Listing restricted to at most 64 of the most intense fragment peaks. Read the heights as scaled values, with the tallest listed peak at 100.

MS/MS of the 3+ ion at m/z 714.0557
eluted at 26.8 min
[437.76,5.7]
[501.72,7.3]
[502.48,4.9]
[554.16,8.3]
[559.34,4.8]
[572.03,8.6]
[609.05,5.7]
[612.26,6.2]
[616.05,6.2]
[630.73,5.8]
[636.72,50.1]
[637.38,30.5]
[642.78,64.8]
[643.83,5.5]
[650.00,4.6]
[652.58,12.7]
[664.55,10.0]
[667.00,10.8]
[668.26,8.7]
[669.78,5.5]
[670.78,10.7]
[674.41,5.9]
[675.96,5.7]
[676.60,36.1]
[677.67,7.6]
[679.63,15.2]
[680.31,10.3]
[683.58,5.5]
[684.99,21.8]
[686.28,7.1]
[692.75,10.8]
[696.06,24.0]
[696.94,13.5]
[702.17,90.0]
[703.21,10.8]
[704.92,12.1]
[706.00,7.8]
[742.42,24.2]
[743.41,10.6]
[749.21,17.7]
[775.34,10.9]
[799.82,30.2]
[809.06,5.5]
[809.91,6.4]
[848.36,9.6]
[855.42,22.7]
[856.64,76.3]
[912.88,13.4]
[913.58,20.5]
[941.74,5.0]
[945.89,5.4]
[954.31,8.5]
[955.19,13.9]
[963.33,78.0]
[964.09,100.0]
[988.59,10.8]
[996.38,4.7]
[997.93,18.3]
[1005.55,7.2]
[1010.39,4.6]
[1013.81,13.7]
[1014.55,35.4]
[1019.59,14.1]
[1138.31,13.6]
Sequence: ITTINTHELDKVYHQTVK (almost certain, 99%)
Modifications: none; Calculated monoisotopic mass: 2139.1324 Da; Precursor error: +6.0 ppm; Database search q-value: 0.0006; From protein: Leucine--tRNA ligase (leuS, A0A2T5IKM5); Location: 645-662; Taxon: Trichococcus patagoniensis; Observed mass: 2139.145 Da; Order not shown by the fragments: D10-K11, H14-V17
Annotated peaks:
y(5): 612.26
y(6): 775.34
y(7)^2: 437.76
y(9)^2: 559.34
y(10)^2: 616.05
y(11)^2: 680.31
y(12)^2: 749.21
y(13)^2: 799.82
y(14)^2: 856.64
y(15)^2: 912.88
y(16)^2: 963.33
y(16)^3: 642.78
y(17)^3: 676.60
b(12)^2: 683.58
b(17)^2: 997.93
b(12)-H2O^2: 674.41
b(17)-H2O^2: 988.59

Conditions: Sample origin: Trichococcus patagoniensis. Recorded for this sample: strain: DSM 18806T; material: cells; treatment: growth at 0 °C; extract: French press lysate, in-gel tryptic digest; fraction: gel slice b. Protease used: trypsin. Measured on LTQ Orbitrap (CID). The fragment scans are low resolution (about ±0.5 m/z).